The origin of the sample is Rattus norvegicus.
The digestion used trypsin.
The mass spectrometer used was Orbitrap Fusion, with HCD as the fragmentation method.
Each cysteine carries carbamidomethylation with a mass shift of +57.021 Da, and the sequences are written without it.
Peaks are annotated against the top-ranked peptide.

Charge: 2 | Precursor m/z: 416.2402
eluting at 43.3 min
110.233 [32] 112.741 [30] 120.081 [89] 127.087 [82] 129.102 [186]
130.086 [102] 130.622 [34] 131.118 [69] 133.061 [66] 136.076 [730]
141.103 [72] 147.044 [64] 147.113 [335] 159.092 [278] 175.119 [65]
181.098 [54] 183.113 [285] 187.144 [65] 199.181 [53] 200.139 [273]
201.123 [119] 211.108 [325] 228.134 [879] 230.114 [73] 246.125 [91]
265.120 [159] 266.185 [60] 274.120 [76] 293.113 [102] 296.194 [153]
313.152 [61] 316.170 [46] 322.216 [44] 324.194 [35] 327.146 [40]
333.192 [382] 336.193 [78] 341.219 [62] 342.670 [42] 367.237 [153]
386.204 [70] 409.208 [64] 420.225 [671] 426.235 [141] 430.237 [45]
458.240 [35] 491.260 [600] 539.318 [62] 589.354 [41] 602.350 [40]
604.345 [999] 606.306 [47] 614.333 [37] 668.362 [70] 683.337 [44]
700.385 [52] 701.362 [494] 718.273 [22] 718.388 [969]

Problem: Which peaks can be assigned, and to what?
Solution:
147.113  y1
333.192  y2
420.225  y3
491.260  y4
604.345  y5
718.388  y6
228.134  b2
341.219  b3
129.102  y1-18
130.086  y1-17
316.170  y2-17
700.385  y6-18
701.362  y6-17
211.108  b2-17
324.194  b3-17
200.139  a2
246.125  internal SW-28
274.120  internal SW
386.204  internal NLAS
458.240  internal LASW
159.092  imm. W

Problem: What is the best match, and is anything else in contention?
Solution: LNLASWK
P(correct): 0.99

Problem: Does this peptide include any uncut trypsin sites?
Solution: There are none.

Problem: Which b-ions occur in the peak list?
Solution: b2 and b3.